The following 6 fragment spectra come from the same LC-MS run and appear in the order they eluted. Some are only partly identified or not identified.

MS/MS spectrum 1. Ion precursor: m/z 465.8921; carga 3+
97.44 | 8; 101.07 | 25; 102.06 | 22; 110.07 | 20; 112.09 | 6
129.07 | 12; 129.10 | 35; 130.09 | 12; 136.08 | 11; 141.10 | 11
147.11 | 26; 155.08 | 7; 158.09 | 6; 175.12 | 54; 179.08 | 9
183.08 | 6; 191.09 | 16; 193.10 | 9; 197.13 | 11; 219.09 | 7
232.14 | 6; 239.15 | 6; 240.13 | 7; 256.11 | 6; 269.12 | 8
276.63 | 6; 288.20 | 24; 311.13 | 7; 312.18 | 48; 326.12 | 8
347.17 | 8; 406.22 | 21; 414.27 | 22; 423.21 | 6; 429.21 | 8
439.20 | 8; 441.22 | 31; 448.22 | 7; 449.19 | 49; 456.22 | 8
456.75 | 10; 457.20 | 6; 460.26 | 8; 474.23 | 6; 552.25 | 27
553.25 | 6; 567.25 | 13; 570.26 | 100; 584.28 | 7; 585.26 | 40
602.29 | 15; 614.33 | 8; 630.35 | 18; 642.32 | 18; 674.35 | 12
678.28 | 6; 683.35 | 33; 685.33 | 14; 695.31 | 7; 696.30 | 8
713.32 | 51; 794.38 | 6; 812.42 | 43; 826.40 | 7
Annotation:
ion	m/z
y4+	570.26
y1+	175.12
b5+	713.32
y2+	312.18
b4+	585.26
y5+	683.35
y3+	441.22
y4-H2O+	552.25
immonium Q	101.07
immonium E	102.06
immonium H	110.07
a5+	685.33
b4-H2O+	567.25
b5-NH3+	696.30
b3-H2O+	439.20
a3+	429.21
b2-NH3+	311.13
b5-H2O+	695.31
b6+	826.40
b3+	457.20
y4-H2O++	276.63
y1-NH3+	158.09
y3-H2O+	423.21
y6-NH3+	794.38
immonium R-NH3	112.09
Possible peptides:
1) [+42.0106]-EREQQIEEHR (0.80)

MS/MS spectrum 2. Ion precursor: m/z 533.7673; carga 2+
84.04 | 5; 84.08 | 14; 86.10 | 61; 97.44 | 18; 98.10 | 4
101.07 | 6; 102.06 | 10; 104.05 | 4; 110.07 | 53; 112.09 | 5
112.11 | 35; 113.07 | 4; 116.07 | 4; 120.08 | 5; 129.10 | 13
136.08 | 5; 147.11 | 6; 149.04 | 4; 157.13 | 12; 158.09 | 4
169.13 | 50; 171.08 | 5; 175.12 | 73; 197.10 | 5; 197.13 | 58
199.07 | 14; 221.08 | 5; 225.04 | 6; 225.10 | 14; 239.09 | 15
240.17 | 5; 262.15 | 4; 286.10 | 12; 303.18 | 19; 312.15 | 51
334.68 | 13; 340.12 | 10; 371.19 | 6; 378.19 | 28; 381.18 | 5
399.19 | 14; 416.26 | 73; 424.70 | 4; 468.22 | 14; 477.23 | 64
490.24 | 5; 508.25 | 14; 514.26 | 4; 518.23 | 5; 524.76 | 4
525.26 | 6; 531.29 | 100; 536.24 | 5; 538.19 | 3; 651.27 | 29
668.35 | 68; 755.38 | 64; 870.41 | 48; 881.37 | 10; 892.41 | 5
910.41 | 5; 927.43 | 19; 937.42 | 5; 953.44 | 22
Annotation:
ion	m/z
y4+	531.29
y1+	175.12
y3+	416.26
y5+	668.35
y6+	755.38
immonium L/I	86.10
b2+	197.13
immonium H	110.07
b3+	312.15
a2+	169.13
y7+	870.41
a1+	112.11
b6+	651.27
y6++	378.19
y8+	927.43
y2+	303.18
internal SH	225.10
b4+	399.19
a5+	508.25
y5++	334.68
internal DSH	340.12
a4+	371.19
immonium Q	101.07
b8+	892.41
b5+	536.24
immonium R-NH3	112.09
immonium Q-NH3	84.04
internal SH-CO	197.10
b4-H2O+	381.18
b5-H2O+	518.23
y1-NH3+	158.09
precursor-H2O++	524.76
y4-NH3+	514.26
Possible peptides:
1) [+26.0157]-LGDSHDLQR (0.85)
Monoisotopic mass: 1065.5203 Da; Precursor error: -0.3 ppm; Intensity explained: 76%

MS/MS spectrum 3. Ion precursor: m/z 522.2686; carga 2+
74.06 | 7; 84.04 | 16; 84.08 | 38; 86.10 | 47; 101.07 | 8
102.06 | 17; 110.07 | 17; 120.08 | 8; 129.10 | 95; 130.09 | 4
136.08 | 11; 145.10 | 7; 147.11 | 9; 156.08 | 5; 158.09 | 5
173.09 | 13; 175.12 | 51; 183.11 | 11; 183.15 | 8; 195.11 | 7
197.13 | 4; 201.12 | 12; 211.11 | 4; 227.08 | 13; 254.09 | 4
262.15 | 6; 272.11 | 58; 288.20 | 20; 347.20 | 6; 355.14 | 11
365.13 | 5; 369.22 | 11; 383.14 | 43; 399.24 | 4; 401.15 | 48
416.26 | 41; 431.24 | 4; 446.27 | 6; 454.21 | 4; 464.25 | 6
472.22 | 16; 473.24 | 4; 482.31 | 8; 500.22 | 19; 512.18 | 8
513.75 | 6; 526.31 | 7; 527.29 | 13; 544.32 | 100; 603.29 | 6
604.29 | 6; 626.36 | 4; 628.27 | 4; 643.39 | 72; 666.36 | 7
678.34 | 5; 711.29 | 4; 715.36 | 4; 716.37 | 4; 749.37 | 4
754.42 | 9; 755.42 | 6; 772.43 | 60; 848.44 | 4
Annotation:
ion	m/z
y4+	544.32
y5+	643.39
y6+	772.43
b2+	272.11
y1+	175.12
b3+	401.15
immonium L/I	86.10
b3-H2O+	383.14
y3+	416.26
immonium K-NH3	84.08
y2+	288.20
b4+	500.22
immonium E	102.06
a4+	472.22
immonium E-H2O	84.04
y4-NH3+	527.29
y6-H2O+	754.42
immonium Q	101.07
y4-H2O+	526.31
precursor-NH3++	513.75
y1-NH3+	158.09
y5-NH3+	626.36
y3-NH3+	399.24
b5+	628.27
b2-H2O+	254.09
Possible peptides:
1) C[+39.9949]KEVQQIR (0.75)

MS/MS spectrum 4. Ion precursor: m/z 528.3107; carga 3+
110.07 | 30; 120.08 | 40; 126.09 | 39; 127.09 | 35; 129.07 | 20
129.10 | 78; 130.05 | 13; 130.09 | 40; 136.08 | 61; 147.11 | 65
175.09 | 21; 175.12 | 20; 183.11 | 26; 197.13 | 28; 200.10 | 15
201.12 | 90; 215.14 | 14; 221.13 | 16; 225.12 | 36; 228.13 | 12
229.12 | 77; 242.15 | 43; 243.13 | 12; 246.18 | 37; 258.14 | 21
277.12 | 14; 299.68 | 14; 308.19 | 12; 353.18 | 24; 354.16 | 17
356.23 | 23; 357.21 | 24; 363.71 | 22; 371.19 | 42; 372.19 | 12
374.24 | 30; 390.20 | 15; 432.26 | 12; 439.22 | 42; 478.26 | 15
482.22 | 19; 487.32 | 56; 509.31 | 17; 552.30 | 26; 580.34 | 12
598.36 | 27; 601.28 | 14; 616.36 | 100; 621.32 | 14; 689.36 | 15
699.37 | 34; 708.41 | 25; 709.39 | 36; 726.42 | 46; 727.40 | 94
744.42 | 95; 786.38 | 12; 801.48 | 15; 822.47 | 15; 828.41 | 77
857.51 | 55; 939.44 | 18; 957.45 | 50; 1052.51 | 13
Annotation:
ion	m/z
y5+	616.36
y6+	744.42
y6-NH3+	727.40
y1-H2O+	129.10
y1+	147.11
y4+	487.32
y7+	857.51
b6+	726.42
internal LQE	371.19
y1-NH3+	130.09
y2+	246.18
b6-NH3+	709.39
y3+	374.24
b5+	598.36
b6-H2O+	708.41
y3-NH3+	357.21
internal LQE-H2O	353.18
y3-H2O+	356.23
b6++	363.71
b4-H2O+	509.31
b7-NH3+	822.47
b5++	299.68
b5-H2O+	580.34
Possible peptides:
1) [+42.0106]-KKVEAQLQELQVK (0.80)
2) KK[+42.0106]VEAQLQELQVK (0.05)
3) K[+42.0106]KVEAQLQELQVK (0.05)
Too few site-determining ions to place the modification firmly.

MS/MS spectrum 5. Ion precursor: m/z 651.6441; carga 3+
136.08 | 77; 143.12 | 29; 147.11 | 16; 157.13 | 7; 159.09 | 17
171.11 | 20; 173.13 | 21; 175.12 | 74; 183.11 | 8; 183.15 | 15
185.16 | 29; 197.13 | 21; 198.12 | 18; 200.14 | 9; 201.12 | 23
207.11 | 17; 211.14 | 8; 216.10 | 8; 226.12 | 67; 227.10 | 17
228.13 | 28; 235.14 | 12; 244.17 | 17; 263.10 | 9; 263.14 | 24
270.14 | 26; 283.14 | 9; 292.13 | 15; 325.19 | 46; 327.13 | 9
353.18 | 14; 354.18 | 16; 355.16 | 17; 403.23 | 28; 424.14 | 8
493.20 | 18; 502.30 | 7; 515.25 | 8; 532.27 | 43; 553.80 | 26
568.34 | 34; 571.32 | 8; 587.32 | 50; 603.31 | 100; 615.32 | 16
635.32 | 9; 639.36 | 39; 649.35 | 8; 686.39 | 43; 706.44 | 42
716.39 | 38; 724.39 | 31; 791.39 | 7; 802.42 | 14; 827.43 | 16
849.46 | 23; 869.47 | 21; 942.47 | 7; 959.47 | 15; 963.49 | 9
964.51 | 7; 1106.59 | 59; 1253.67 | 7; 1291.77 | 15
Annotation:
ion	m/z
y5+	603.31
y1+	175.12
y4+	532.27
y6+	716.39
y3+	403.23
b3-H2O+	270.14
y7-NH3+	827.43
y8+	959.47
b6-H2O+	515.25
Possible peptides:
1) SSLSSAQADFN[+0.9840]QLAELDR (0.65)
2) SSLSSAQADFNQ[+0.9840]LAELDR (0.20)
Too few site-determining ions to place the modification firmly.

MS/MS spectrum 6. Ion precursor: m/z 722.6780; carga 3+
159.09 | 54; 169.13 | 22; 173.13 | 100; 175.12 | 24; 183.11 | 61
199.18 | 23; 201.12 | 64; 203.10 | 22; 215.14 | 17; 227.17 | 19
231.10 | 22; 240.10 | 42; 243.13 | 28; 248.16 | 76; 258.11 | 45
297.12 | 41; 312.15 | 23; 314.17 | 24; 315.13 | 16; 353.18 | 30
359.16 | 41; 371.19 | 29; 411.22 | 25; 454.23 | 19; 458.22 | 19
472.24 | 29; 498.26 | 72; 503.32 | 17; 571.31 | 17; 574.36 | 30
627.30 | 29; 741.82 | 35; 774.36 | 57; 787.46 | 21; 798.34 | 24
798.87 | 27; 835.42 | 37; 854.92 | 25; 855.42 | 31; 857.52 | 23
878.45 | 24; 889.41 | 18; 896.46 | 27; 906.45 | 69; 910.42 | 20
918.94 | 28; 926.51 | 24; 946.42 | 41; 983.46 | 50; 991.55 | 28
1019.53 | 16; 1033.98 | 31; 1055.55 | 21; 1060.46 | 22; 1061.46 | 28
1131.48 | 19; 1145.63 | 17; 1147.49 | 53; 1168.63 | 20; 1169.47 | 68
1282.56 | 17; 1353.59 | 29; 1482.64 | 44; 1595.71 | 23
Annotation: none made
Possible peptides: no peptide assigned

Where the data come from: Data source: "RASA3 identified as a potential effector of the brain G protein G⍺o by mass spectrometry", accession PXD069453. This sample is of Mus musculus origin. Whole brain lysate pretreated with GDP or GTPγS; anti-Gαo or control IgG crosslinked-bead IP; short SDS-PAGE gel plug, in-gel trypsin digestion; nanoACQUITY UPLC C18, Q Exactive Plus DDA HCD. Experimental condition: material: whole brain lysate immunoprecipitate; treatment: anti-Gαo IP, GDP; dose: 100 µM nucleotide; extract: gel plug in-gel tryptic digest. Proteolytic enzyme: trypsin. Note that the data were acquired on Q Exactive Plus with HCD fragmentation.